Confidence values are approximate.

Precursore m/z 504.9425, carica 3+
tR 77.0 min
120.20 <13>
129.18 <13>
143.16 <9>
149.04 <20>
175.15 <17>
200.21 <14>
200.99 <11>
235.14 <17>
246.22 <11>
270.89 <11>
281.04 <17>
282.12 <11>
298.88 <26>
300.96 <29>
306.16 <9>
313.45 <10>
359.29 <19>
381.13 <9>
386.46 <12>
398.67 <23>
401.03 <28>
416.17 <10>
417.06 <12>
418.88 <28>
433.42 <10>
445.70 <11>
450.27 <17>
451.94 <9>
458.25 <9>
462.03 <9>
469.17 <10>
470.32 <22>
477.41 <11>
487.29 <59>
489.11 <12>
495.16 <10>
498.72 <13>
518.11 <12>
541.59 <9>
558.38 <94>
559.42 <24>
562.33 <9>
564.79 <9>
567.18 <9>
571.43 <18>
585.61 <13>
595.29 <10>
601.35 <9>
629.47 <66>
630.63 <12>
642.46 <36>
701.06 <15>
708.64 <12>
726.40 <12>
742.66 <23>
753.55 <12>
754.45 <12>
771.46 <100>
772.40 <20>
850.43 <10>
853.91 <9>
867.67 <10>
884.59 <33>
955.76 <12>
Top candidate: [Carbamyl]-LREEAELAAQLAR
Confidence: likely
Measured neutral mass: 1511.806 Da
Peak labels: 129.18: a1 | 175.15: y1 | 246.22: y2 | 359.29: y3 | 386.46: b6^2 | 470.32: y4-NH3 | 487.29: y4 | 558.38: y5 | 559.42: y5 M+1 | 571.43: b4 | 629.47: y6 | 630.63: y6 M+1 | 642.46: b5 | 771.46: b6 | 772.40: b6 M+1 | 884.59: b7

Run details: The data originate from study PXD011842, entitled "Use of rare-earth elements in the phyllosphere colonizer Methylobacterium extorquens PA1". Organism: Methylorubrum extorquens PA1. enzyme=trypsin. Which instrument and fragmentation? Orbitrap Fusion and HCD. Fragment m/z values are accurate only to about 0.5.